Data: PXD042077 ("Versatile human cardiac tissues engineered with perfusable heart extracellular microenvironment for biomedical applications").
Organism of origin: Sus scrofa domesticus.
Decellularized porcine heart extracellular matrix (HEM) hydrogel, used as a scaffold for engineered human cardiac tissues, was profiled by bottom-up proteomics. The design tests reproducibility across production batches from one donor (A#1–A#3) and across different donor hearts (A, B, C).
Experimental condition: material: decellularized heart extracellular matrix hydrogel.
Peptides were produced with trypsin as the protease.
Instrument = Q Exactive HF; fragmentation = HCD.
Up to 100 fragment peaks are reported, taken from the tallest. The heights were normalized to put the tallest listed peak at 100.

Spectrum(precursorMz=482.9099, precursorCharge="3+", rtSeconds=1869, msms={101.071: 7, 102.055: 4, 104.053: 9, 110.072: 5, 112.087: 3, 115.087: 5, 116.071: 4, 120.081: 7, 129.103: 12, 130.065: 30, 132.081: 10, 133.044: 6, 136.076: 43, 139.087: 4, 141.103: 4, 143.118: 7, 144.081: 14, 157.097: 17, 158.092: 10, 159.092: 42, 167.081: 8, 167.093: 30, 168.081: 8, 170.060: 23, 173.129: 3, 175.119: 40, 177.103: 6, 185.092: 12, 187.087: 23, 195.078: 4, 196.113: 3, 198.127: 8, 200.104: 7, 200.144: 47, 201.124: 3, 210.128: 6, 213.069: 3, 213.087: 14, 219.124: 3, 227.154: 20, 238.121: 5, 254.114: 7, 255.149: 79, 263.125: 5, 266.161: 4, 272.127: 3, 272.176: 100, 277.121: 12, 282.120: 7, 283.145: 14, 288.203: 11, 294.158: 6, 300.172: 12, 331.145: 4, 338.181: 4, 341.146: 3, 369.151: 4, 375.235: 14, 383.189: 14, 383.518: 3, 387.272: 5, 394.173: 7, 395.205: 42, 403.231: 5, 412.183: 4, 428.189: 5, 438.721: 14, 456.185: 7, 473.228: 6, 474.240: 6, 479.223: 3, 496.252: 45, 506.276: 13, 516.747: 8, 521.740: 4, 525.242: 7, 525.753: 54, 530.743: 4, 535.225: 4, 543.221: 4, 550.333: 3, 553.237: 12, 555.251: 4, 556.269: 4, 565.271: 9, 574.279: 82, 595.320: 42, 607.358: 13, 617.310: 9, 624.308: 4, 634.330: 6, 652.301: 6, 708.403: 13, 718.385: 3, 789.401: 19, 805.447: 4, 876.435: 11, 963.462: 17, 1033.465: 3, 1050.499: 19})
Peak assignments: imm(H) 110.07, imm(R-NH3) 112.09, imm(Y) 136.08, int(PS-CO) 157.10, y1-NH3 158.09, imm(W) 159.09, int(PS-H2O) 167.08, int(VT-CO) 173.13, y1 175.12, int(PS) 185.09, int(VT) 201.12, int(H(+57.02)V-CO) 266.16, a2 272.18, int(SH(+57.02)) 282.12, int(H(+57.02)V) 294.16, b2 300.17, y2 338.18, int(SSH(+57.02)) 369.15, y10^3 383.19, y3 395.21, y7^2 438.72, int(SSSH(+57.02)) 456.19, y8-H2O^2 473.23, y4-NH3 479.22, y4 496.25, y9-H2O^2 516.75, y9^2 525.75, int(PSSSH(+57.02)) 553.24, y10-H2O^2 565.27, y10^2 574.28, y5 595.32, int(PSSSH(+57.02)V) 652.30, y6 789.40, y7 876.44, y8 963.46, y9-NH3 1033.47, y9 1050.50
Candidate: WLPSSSH(+57.02)VTGYR (prob. 90%)
Cleavages seen: 10 of 11
Residues whose order the peaks leave open: W1-L2